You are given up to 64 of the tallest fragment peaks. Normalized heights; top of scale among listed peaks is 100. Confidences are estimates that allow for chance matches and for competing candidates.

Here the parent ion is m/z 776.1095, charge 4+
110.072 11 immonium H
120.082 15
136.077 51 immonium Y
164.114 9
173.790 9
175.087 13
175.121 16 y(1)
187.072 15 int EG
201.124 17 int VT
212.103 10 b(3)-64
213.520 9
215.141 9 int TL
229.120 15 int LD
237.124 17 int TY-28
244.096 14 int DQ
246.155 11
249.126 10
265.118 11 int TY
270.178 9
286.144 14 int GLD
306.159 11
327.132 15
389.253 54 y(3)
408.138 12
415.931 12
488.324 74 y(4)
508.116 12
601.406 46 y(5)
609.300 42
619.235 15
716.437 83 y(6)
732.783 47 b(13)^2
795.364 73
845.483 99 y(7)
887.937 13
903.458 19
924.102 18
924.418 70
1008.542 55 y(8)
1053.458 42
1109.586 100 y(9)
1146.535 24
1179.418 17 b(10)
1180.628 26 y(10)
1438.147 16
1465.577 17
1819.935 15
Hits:
* AGM(+15.99)EEDHTYEGLDIDQTATYEDIVTLR (0.90)
Share of listed intensity explained: 61% | Bond coverage: 11 of 26 | Source protein: B-cell antigen receptor complex-associated protein beta chain (CD79B, P40259) | Protein positions: 188-214

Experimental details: The sample was taken from Homo sapiens. Protease used: trypsin. Which fragmentation method? HCD.